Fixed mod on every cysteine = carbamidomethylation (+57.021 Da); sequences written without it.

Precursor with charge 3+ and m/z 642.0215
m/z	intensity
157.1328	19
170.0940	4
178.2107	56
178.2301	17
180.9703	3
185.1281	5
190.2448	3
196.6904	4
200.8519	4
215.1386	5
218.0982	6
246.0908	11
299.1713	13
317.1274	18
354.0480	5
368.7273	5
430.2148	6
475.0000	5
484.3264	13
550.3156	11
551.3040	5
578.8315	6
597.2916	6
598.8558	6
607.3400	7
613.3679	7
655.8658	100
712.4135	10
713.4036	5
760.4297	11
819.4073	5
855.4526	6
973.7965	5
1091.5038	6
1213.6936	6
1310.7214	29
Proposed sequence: ALNMAIPGGPK(+114.04)FEPLVR [secure, 99%]
Modified residues: a diglycine remnant of ubiquitin on K11
Precursor mass error: +1.4 ppm
Share of listed intensity explained: 63%
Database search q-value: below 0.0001
Neutral mass: 1923.043 Da
Residues whose order the peaks leave open: A1-L2, P10-K11, P14-R17
Ions assigned: a2 157.1328, b2 185.1281, int NM-28 218.0982, int NM 246.0908, b3 299.1713, int NMA 317.1274, b4 430.2148, y4 484.3264, y8^2+ 550.3156, y9^2+ 578.8315, y10^2+ 607.3400, y5 613.3679, y11^2+ 655.8658, y12^2+ 712.4135, y6 760.4297, y11 1310.7214

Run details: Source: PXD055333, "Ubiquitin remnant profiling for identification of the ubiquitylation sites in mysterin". Origin (species): Homo sapiens. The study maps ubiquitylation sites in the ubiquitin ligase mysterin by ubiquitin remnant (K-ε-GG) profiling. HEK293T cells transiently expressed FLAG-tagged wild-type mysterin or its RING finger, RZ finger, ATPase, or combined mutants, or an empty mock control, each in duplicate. Sample conditions: strain: HEK293T; material: cells; genotype: mysterin wild type overexpression; extract: K-ε-GG ubiquitin remnant peptide enrichment. Peptides were produced with trypsin as the protease. How were the spectra acquired? On Orbitrap Fusion Lumos, using HCD.